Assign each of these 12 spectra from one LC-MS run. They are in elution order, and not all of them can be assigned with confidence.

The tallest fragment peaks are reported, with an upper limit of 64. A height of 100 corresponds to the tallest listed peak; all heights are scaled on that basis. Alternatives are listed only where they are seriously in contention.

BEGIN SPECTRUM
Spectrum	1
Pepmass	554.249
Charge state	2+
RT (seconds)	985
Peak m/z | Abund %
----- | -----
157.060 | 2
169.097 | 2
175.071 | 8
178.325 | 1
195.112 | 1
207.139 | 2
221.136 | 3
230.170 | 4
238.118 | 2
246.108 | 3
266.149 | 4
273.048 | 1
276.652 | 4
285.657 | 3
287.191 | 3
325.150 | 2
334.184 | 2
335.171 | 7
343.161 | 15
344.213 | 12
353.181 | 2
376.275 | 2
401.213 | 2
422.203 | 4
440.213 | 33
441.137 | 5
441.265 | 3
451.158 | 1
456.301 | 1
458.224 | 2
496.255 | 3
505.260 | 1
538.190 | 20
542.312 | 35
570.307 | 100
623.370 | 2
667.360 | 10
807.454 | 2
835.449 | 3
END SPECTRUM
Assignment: [TMT6plex]-GGPEPPASS[Phospho]
Estimated probability: 80%
Alternative assignments: [TMT6plex]-GGPEPPAS[Phospho]S, 15%
Fragment assignments for the leading candidate: 169.097 -> int. PA, 175.071 -> y2-H3PO4, 195.112 -> int. PP, 230.170 -> tag ion, 246.108 -> y3-H3PO4, 266.149 -> int. PPA, 273.048 -> y2, 287.191 -> b1, 343.161 -> y4-H3PO4, 344.213 -> b2, 353.181 -> int. PPAS, 440.213 -> y5-H3PO4, 441.137 -> y4, 441.265 -> b3, 505.260 -> precursor-H3PO4 2+, 538.190 -> y5, 542.312 -> a4, 570.307 -> b4, 667.360 -> b5, 807.454 -> a7, 835.449 -> b7

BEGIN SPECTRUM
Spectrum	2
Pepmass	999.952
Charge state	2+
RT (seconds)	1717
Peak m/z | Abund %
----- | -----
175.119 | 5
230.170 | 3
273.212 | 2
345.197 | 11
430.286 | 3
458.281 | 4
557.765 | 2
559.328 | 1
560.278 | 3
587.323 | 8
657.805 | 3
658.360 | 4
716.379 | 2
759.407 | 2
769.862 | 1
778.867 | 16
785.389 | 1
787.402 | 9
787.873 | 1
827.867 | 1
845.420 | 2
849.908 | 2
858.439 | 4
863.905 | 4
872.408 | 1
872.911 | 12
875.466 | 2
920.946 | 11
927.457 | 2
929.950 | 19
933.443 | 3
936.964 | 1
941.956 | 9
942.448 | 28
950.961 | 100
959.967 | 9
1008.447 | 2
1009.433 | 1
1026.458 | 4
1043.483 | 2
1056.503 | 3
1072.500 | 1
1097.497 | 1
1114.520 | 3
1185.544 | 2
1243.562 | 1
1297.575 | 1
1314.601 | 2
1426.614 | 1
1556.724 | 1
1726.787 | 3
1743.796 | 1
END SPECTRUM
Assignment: [TMT6plex]-DIEAEAS[Phospho]EERQQER
Estimated probability: 99%
Fragment assignments: 175.119 -> y1, 230.170 -> tag ion, 345.197 -> b1, 430.286 -> a2, 458.281 -> b2, 557.765 -> y9-H3PO4 2+, 559.328 -> a3, 560.278 -> y4, 587.323 -> b3, 657.805 -> y11-H3PO4 2+, 658.360 -> b4, 716.379 -> y5, 759.407 -> a5, 778.867 -> y13-H3PO4 2+, 787.402 -> b5, 845.420 -> y6, 858.439 -> b6, 863.905 -> b13-H3PO4 2+, 927.457 -> b7-H3PO4, 950.961 -> precursor-H3PO4 2+, 1043.483 -> y8-H3PO4, 1056.503 -> b8-H3PO4, 1114.520 -> y9-H3PO4, 1185.544 -> b9-H3PO4, 1243.562 -> y10-H3PO4, 1314.601 -> y11-H3PO4, 1556.724 -> y13-H3PO4

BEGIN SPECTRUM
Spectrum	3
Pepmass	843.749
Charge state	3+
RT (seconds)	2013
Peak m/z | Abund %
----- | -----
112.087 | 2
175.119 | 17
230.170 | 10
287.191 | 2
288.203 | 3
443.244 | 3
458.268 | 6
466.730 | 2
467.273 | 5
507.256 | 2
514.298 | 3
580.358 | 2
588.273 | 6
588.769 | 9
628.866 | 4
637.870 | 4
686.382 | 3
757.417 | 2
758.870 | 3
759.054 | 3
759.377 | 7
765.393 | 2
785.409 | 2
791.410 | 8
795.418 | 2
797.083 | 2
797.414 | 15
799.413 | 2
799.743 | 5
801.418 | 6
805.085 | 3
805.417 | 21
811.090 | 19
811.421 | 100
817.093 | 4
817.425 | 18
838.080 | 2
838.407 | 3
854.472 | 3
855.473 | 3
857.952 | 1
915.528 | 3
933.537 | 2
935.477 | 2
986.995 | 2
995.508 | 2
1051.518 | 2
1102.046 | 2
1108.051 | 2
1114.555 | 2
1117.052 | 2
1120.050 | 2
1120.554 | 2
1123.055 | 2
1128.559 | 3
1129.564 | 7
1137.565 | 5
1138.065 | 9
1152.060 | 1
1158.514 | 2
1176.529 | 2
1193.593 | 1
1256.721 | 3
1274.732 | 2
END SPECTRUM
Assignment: [TMT6plex]-GSSK[TMT6plex]DLLDNQS[Phospho]Q[Deamidated]EEQRR
Estimated probability: 20%
Alternative assignments: [TMT6plex]-GSSK[TMT6plex]DLLDN[Deamidated]QS[Phospho]QEEQRR, 15%; [TMT6plex]-GSSK[TMT6plex]DLLDNQ[Deamidated]S[Phospho]QEEQRR, 15%
Fragment assignments for the leading candidate: 112.087 -> immonium R-NH3, 175.119 -> y1, 230.170 -> tag ion, 287.191 -> b1, 443.244 -> b3-H2O, 458.268 -> b5-H2O 2+, 467.273 -> b5 2+, 580.358 -> b7 2+, 628.866 -> b8-H2O 2+, 637.870 -> b8 2+, 686.382 -> b9-NH3 2+, 811.090 -> precursor-H3PO4 3+, 838.080 -> precursor-NH3 3+, 838.407 -> precursor-NH3 3+ M+1, 857.952 -> b12-H3PO4 2+, 915.528 -> b5-H2O, 933.537 -> b5, 986.995 -> b14-H3PO4 2+, 1256.721 -> b8-H2O, 1274.732 -> b8

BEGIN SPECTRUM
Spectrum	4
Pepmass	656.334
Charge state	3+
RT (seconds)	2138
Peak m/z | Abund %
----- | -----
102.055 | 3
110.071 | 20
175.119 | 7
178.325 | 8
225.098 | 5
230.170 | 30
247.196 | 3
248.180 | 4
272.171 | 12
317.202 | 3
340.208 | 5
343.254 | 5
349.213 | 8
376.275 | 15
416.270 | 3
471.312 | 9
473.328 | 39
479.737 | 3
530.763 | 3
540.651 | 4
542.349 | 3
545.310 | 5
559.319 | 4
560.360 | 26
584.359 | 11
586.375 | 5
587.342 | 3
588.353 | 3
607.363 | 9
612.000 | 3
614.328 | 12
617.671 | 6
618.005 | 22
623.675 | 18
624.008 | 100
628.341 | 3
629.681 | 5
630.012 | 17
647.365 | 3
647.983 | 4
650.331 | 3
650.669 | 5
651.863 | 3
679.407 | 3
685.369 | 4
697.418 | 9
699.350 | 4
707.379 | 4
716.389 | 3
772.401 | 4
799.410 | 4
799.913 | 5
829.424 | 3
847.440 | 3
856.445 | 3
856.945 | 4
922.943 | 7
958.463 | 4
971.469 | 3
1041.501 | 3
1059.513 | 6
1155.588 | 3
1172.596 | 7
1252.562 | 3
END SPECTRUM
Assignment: [TMT6plex]-SVES[Phospho]ASGETLHSPK[TMT6plex]
Estimated probability: 90%
Alternative assignments: [TMT6plex]-SVESAS[Phospho]GETLHSPK[TMT6plex], 5%
Fragment assignments for the leading candidate: 102.055 -> immonium E, 110.071 -> immonium H, 225.098 -> int. HS, 230.170 -> tag ion, 272.171 -> y3-NH3 2+, 317.202 -> b1, 340.208 -> y4-H2O 2+, 349.213 -> y4 2+, 376.275 -> y1, 416.270 -> b2, 473.328 -> y2, 542.349 -> y3-H2O, 545.310 -> b3, 560.360 -> y3, 614.328 -> b4-H3PO4, 623.675 -> precursor-H3PO4 3+, 628.341 -> y10 2+, 650.331 -> precursor-H2O 3+, 650.669 -> precursor-H2O 3+ M+1, 679.407 -> y4-H2O, 685.369 -> b5-H3PO4, 697.418 -> y4, 772.401 -> b6-H3PO4, 829.424 -> b7-H3PO4, 958.463 -> b8-H3PO4, 1059.513 -> b9-H3PO4, 1172.596 -> b10-H3PO4, 1252.562 -> b10-H2O

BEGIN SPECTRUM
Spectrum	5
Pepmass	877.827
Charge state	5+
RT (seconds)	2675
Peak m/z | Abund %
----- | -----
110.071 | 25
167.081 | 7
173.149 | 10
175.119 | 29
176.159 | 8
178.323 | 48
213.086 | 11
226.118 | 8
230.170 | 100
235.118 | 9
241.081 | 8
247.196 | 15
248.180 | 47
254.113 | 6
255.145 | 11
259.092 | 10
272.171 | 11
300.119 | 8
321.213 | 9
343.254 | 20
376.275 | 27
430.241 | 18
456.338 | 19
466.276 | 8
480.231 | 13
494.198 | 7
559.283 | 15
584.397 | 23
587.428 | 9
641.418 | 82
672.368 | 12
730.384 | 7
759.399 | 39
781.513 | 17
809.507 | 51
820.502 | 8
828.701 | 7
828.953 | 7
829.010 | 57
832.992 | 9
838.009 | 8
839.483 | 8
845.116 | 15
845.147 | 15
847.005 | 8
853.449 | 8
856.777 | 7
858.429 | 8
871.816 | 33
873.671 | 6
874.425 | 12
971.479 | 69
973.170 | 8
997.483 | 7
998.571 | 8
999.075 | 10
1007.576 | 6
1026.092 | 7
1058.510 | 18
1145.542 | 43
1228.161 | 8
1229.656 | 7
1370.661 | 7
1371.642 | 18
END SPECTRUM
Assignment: [TMT6plex]-LLQGPAPSSPSK[TMT6plex]APHS[Phospho]PESPGHSDNPQSSPDSLEASPR selected as M+1
Estimated probability: 20%
Alternative assignments: [TMT6plex]-LLQGPAPSSPSK[TMT6plex]APHSPES[Phospho]PGHSDNPQ[Deamidated]SSPDSLEASPR, 15%; [TMT6plex]-LLQGPAPSSPSK[TMT6plex]APHSPES[Phospho]PGHSDNPQSSPDSLEASPR selected as M+1, 15%; [TMT6plex]-LLQGPAPSS[Phospho]PSK[TMT6plex]APHSPESPGHSDNPQSSPDSLEASPR selected as M+1, 15%
Fragment assignments for the leading candidate: 110.071 -> immonium H, 175.119 -> y1, 213.086 -> int. PD, 226.118 -> int. PQ, 230.170 -> tag ion, 235.118 -> int. PH, 255.145 -> y2-NH3, 272.171 -> y2, 300.119 -> int. SPD, 343.254 -> b1, 430.241 -> y4, 456.338 -> b2, 494.198 -> int. PGHSD, 559.283 -> y5, 584.397 -> b3, 641.418 -> b4, 672.368 -> y6, 759.399 -> y7, 781.513 -> a6, 809.507 -> b6, 847.005 -> b13 2+, 874.425 -> y8, 971.479 -> y9, 998.571 -> b16-H3PO4 2+, 999.075 -> b16-H3PO4 2+ M+1, 1058.510 -> y10, 1145.542 -> y11, 1370.661 -> y13

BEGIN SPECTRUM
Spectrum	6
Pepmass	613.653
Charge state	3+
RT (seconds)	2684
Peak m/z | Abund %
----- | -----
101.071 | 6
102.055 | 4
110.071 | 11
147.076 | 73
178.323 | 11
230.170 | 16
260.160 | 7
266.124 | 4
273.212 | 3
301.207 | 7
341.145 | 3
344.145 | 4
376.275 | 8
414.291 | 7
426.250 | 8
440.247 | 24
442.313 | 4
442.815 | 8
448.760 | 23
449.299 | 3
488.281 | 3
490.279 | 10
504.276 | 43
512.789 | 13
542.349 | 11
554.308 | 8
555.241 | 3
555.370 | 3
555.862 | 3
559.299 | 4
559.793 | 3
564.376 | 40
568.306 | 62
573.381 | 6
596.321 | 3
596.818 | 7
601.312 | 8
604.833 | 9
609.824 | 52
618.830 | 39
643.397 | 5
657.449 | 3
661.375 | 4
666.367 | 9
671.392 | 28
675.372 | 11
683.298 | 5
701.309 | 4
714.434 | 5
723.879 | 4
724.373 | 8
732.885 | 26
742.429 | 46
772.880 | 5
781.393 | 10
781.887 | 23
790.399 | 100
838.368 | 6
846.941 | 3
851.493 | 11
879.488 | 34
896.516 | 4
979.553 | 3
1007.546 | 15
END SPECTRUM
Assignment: [TMT6plex]-ALQEAHQQTLDDLQ
Estimated probability: 99%
Fragment assignments: 101.071 -> immonium Q, 102.055 -> immonium E, 110.071 -> immonium H, 147.076 -> y1, 230.170 -> tag ion, 260.160 -> y2, 266.124 -> int. HQ, 273.212 -> a1, 301.207 -> b1, 344.145 -> int. LDD, 414.291 -> b2, 440.247 -> b6 2+, 504.276 -> b7 2+, 542.349 -> b3, 559.299 -> b8-H2O 2+, 559.793 -> b8-NH3 2+, 568.306 -> b8 2+, 609.824 -> b9-H2O 2+, 618.830 -> b9 2+, 643.397 -> a4, 666.367 -> b10-H2O 2+, 671.392 -> b4, 675.372 -> b10 2+, 714.434 -> a5, 723.879 -> b11-H2O 2+, 724.373 -> b11-NH3 2+, 732.885 -> b11 2+, 742.429 -> b5, 781.393 -> b12-H2O 2+, 781.887 -> b12-NH3 2+, 790.399 -> b12 2+, 846.941 -> b13 2+, 851.493 -> a6, 879.488 -> b6, 979.553 -> a7, 1007.546 -> b7

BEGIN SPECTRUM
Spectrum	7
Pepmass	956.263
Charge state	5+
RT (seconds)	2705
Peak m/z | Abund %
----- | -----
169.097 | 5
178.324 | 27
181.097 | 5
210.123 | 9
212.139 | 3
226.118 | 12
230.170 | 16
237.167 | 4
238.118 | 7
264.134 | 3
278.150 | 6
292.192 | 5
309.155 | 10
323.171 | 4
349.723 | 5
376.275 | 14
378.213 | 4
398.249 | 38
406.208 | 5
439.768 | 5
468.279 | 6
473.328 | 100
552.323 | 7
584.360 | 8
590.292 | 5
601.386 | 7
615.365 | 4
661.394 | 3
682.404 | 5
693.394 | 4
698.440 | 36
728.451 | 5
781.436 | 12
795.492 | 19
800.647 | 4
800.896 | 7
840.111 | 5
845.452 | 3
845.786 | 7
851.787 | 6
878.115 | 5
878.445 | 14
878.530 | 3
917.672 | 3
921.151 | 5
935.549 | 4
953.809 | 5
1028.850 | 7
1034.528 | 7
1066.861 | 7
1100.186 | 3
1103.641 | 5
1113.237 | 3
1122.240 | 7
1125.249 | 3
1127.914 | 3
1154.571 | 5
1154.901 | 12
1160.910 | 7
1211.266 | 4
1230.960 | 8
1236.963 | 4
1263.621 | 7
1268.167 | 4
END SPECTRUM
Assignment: [TMT6plex]-GLGTGLPERPRES[Phospho]PQLHERETPQPEGGPPS[Phospho]PAGT[Phospho]PPQPK[TMT6plex]
Estimated probability: 60%
Alternative assignments: [TMT6plex]-GLGTGLPERPRES[Phospho]PQLHERET[Phospho]PQPEGGPPSPAGT[Phospho]PPQPK[TMT6plex], 20%
Fragment assignments for the leading candidate: 169.097 -> int. PA, 226.118 -> int. PQ, 230.170 -> tag ion, 237.167 -> y2 2+, 309.155 -> int. GGPP, 323.171 -> int. PQP, 349.723 -> y4 2+, 376.275 -> y1, 398.249 -> y5 2+, 439.768 -> y6-H3PO4 2+, 468.279 -> y7-H3PO4 2+, 473.328 -> y2, 552.323 -> y9-H3PO4 2+, 584.360 -> y3-NH3, 601.386 -> y3, 615.365 -> b5, 682.404 -> b11 2+, 698.440 -> y4, 728.451 -> b6, 781.436 -> b13-H3PO4 2+, 795.492 -> y5, 878.530 -> y6-H3PO4, 935.549 -> y7-H3PO4, 1103.641 -> y9-H3PO4

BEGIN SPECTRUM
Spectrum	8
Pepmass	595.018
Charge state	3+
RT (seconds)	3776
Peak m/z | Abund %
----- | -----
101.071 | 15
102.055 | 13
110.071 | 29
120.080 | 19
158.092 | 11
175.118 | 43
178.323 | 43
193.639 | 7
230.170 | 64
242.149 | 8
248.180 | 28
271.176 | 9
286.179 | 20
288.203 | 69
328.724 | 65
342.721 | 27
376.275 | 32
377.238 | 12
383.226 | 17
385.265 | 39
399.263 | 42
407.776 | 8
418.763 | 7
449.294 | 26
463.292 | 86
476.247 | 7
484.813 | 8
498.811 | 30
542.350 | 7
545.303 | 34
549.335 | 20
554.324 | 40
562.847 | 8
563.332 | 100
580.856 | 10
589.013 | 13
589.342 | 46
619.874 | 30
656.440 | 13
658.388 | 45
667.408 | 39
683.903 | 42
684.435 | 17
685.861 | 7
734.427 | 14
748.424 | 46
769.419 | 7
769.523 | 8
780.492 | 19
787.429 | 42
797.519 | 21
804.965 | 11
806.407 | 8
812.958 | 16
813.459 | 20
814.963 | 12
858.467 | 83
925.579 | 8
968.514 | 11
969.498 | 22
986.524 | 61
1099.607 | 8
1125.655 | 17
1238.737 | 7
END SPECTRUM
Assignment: [TMT6plex]-ALRNQLAELEQLR
Estimated probability: 60%
Alternative assignments: [TMT6plex]-ALRNQALELEQLR, 15%
Fragment assignments for the leading candidate: 101.071 -> immonium Q, 102.055 -> immonium E, 158.092 -> y1-NH3, 175.118 -> y1, 230.170 -> tag ion, 242.149 -> int. QL, 271.176 -> y2-NH3, 288.203 -> y2, 342.721 -> b4 2+, 463.292 -> b6 2+, 498.811 -> b7 2+, 545.303 -> y4, 554.324 -> b8-H2O 2+, 563.332 -> b8 2+, 589.013 -> precursor-H2O 3+, 589.342 -> precursor-NH3 3+, 619.874 -> b9 2+, 656.440 -> a4, 658.388 -> y5, 667.408 -> b4-NH3, 684.435 -> b4, 748.424 -> b11 2+, 769.419 -> y6-H2O, 787.429 -> y6, 804.965 -> b12 2+, 858.467 -> y7, 925.579 -> b6, 1099.607 -> y9, 1125.655 -> b8, 1238.737 -> b9

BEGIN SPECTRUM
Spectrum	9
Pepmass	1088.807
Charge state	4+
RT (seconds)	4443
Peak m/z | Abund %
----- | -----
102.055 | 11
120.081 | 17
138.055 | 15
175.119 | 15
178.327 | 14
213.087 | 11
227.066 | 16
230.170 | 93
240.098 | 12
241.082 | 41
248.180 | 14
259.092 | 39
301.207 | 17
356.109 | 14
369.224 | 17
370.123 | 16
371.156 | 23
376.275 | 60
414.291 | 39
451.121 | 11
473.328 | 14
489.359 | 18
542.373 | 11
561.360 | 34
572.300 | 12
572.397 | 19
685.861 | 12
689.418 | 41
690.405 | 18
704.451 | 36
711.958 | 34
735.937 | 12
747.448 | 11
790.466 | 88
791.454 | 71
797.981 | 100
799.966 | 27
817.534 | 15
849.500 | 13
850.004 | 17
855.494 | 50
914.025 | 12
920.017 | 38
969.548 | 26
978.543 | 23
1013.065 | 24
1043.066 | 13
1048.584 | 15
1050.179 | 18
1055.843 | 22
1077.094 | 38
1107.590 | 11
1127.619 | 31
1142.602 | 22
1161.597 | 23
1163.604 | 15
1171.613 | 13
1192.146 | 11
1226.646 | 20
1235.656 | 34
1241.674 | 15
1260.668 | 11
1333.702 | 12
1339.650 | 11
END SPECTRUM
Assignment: [TMT6plex]-ALFQTPS[Phospho]ADVEEANVSETGASVEN[Deamidated]GDK[TMT6plex]TFISQLK[TMT6plex] selected as M+1
Estimated probability: 90%
Fragment assignments: 102.055 -> immonium E, 120.081 -> immonium F, 230.170 -> tag ion, 241.082 -> int. EE-H2O, 259.092 -> int. EE, 301.207 -> b1, 376.275 -> y1, 414.291 -> b2, 451.121 -> int. PS[Phospho]AD, 489.359 -> y2, 561.360 -> b3, 689.418 -> b4, 704.451 -> y4, 711.958 -> y8 2+, 790.466 -> b5, 797.981 -> y10 2+, 817.534 -> y5, 855.494 -> y11 2+, 920.017 -> y12 2+, 969.548 -> y13 2+, 1013.065 -> y14 2+, 1048.584 -> y15 2+, 1077.094 -> y16 2+, 1127.619 -> y17 2+, 1142.602 -> b9-H3PO4, 1192.146 -> y18 2+, 1226.646 -> y19-H2O 2+, 1235.656 -> y19 2+, 1241.674 -> b10-H3PO4, 1333.702 -> y21-NH3 2+, 1339.650 -> b10

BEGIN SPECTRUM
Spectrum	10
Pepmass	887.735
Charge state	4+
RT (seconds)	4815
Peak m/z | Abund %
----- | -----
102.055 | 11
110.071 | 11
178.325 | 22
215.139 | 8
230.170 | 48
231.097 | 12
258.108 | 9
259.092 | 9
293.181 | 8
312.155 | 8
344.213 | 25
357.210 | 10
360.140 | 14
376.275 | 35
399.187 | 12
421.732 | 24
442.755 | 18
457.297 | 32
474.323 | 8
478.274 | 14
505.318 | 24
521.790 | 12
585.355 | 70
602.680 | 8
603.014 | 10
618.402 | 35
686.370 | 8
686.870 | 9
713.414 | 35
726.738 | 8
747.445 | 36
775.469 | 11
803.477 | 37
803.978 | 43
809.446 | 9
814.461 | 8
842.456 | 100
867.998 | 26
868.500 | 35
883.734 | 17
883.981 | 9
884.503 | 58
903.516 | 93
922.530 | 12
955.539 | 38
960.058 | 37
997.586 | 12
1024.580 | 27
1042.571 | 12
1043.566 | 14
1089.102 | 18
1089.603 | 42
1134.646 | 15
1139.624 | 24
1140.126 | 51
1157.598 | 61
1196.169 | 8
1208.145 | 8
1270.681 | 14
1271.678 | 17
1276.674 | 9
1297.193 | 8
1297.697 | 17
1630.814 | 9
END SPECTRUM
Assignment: [TMT6plex]-NLQQEISDLTEQ[Deamidated]IAEGGK[TMT6plex]HIHELEK[TMT6plex]
Estimated probability: 98%
Fragment assignments: 102.055 -> immonium E, 110.071 -> immonium H, 215.139 -> int. LT, 230.170 -> tag ion, 231.097 -> int. TE, 258.108 -> int. QE, 259.092 -> int. EQ[Deamidated], 344.213 -> b1, 360.140 -> int. TEQ[Deamidated], 376.275 -> y1, 442.755 -> y5 2+, 457.297 -> b2, 505.318 -> y2, 585.355 -> b3, 602.680 -> y12 3+, 603.014 -> y12 3+ M+1, 618.402 -> y3, 713.414 -> b4, 747.445 -> y4, 803.477 -> y10 2+, 803.978 -> y10 2+ M+1, 814.461 -> a5, 842.456 -> b5, 867.998 -> y11 2+, 868.500 -> y11 2+ M+1, 884.503 -> y5, 903.516 -> y12 2+, 955.539 -> b6, 960.058 -> y13 2+, 997.586 -> y6, 1024.580 -> y14 2+, 1042.571 -> b7, 1043.566 -> b7 M+1, 1089.102 -> y15 2+, 1089.603 -> y15 2+ M+1, 1134.646 -> y7, 1139.624 -> y16 2+, 1140.126 -> y16 2+ M+1, 1157.598 -> b8, 1196.169 -> y17 2+, 1270.681 -> b9, 1271.678 -> b9 M+1, 1297.193 -> y19 2+, 1297.697 -> y19 2+ M+1

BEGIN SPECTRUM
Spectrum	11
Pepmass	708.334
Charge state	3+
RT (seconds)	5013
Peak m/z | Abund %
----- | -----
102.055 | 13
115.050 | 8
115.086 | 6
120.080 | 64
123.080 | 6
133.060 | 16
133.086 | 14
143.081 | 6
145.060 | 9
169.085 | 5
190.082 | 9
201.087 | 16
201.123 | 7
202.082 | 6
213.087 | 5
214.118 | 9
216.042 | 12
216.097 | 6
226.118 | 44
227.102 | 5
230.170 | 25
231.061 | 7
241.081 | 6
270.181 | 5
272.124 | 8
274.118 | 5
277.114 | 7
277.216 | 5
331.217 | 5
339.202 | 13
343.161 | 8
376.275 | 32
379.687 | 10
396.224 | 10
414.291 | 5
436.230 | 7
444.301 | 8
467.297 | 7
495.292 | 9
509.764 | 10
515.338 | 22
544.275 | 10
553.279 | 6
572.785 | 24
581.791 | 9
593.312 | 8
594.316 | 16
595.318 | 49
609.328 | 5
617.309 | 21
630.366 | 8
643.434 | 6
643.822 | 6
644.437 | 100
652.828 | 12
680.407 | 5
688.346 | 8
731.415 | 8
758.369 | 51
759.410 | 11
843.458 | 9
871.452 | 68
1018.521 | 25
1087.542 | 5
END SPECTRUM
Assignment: [TMT6plex]-TLAY[Phospho]LFSGAAAAAEAESGGG
Estimated probability: 90%
Fragment assignments: 102.055 -> immonium E, 115.050 -> y2-H2O, 120.080 -> immonium F, 133.060 -> y2, 190.082 -> y3, 202.082 -> int. SGG, 214.118 -> int. AAA, 216.042 -> immonium Y(ph), 216.097 -> int. SGA, 230.170 -> tag ion, 272.124 -> int. AAE, 277.114 -> y4, 331.217 -> b1, 343.161 -> int. AAAE, 444.301 -> b2, 515.338 -> b3, 758.369 -> b4, 843.458 -> a5, 871.452 -> b5, 1018.521 -> b6, 1087.542 -> b7-H2O

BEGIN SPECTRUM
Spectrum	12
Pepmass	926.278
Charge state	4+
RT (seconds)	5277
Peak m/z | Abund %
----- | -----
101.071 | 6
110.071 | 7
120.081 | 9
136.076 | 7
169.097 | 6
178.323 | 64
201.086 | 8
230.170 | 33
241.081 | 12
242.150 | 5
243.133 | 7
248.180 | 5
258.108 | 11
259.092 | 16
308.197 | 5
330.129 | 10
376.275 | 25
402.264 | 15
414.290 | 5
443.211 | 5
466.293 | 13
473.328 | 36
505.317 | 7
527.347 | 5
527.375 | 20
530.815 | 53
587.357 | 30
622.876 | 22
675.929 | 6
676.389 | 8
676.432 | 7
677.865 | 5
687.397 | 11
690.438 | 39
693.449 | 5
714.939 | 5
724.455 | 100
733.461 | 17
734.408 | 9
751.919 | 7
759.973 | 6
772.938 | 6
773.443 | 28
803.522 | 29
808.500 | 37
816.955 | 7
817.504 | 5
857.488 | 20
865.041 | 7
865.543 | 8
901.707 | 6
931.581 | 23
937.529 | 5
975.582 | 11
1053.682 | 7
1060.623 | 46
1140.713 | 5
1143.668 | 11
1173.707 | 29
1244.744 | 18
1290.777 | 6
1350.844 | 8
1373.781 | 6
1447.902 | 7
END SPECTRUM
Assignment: [TMT6plex]-ALLYLQELAEELSTALPAPPLSGPK[TMT6plex]S[Phospho]PK[TMT6plex] selected as M+1
Estimated probability: 98%
Fragment assignments: 101.071 -> immonium Q, 136.076 -> immonium Y, 169.097 -> int. PA, 201.086 -> int. AE, 230.170 -> tag ion, 241.081 -> int. EE-H2O, 242.150 -> int. LQ, 243.133 -> int. EL, 258.108 -> int. QE, 259.092 -> int. EE, 308.197 -> int. PPL, 330.129 -> int. AEE, 376.275 -> y1, 414.290 -> b2, 443.211 -> int. ELAE, 473.328 -> y2, 527.347 -> y6-H3PO4 2+, 527.375 -> b3, 675.929 -> y9-H3PO4 2+, 676.389 -> y8 2+, 676.432 -> y9-H3PO4 2+ M+1, 690.438 -> b4, 724.455 -> y10-H3PO4 2+, 759.973 -> y11-H3PO4 2+, 773.443 -> y10 2+, 803.522 -> b5, 808.500 -> y12-H3PO4 2+, 857.488 -> y12 2+, 865.041 -> y13-H3PO4 2+, 865.543 -> y13-H3PO4 2+ M+1, 931.581 -> b6, 1053.682 -> y6-H3PO4, 1060.623 -> b7, 1140.713 -> y7-H3PO4, 1173.707 -> b8, 1244.744 -> b9, 1350.844 -> y9-H3PO4, 1373.781 -> b10, 1447.902 -> y10-H3PO4

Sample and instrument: Sample source (organism): Mus musculus. Proteins were digested with trypsin. The mass spectrometer was Orbitrap Fusion Lumos.